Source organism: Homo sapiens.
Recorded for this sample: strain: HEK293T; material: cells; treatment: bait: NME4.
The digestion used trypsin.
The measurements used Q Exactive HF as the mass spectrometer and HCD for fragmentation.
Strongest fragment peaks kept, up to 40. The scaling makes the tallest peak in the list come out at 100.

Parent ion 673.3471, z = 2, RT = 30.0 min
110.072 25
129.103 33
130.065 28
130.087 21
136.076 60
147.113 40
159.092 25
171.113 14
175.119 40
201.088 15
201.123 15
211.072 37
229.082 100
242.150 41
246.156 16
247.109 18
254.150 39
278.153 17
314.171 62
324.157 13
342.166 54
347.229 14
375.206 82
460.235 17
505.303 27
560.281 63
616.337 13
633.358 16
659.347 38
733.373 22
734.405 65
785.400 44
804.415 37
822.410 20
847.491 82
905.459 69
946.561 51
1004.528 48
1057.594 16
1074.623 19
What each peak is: 147.11 (y1); 733.37 (y6); 804.42 (y7); 905.46 (y8); 1004.53 (y9); 229.08 (b2); 342.17 (b3); 129.10 (y1-H2O); 130.09 (y1-NH3); 211.07 (b2-H2O); 324.16 (b3-H2O); 201.09 (a2); 314.17 (a3)
Top candidate: [Acetyl]-EGIVTATEQEVK (75%)
Measured neutral mass: 1344.680 Da